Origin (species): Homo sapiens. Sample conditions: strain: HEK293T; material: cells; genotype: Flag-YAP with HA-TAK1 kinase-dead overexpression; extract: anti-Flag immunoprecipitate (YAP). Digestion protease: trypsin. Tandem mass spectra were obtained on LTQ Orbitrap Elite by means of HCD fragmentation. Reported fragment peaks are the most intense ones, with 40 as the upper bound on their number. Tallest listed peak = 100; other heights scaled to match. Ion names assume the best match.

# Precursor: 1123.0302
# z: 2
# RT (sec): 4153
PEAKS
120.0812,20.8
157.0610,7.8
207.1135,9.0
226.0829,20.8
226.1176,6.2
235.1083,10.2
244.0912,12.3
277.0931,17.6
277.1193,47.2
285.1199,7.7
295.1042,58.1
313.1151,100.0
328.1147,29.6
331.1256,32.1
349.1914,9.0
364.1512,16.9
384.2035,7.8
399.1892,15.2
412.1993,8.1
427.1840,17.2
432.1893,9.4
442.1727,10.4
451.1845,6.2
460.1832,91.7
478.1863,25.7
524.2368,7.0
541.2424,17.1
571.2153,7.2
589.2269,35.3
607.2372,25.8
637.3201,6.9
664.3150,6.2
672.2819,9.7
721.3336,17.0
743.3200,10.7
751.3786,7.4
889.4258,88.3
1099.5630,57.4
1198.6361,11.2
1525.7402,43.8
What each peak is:
349.1914	y3
664.3150	y5
721.3336	y6
889.4258	y8
1099.5630	y10
1198.6361	y11
1525.7402	y14
157.0610	b1
244.0912	b2
331.1256	b3
607.2372	b5
226.0829	b2-H2O
313.1151	b3-H2O
460.1832	b4-H2O
589.2269	b5-H2O
207.1135	internal-SF-CO
226.1176	internal-PAG
235.1083	internal-SF
277.1193	internal-FE
328.1147	internal-PDD
364.1512	internal-SFE
412.1993	internal-PAGW
427.1840	internal-PDDV
451.1845	internal-SSFE
524.2368	internal-PDDVP
541.2424	internal-PAGWE
637.3201	internal-PDDVPL
672.2819	internal-PAGWEM
120.0812	immonium F
Possible peptides:
#1 (+27.99)-QSSFEIPDDVPLPAGWEMAK: 90%
PTMs: formylation on the N-terminus
Elemental formula: C101H149N23O33S
Calculated monoisotopic mass: 2244.0409 Da
Precursor mass error: +2.2 ppm
Explained intensity: 81%
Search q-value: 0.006
Protein: Transcriptional coactivator YAP1 (YAP1, P46937)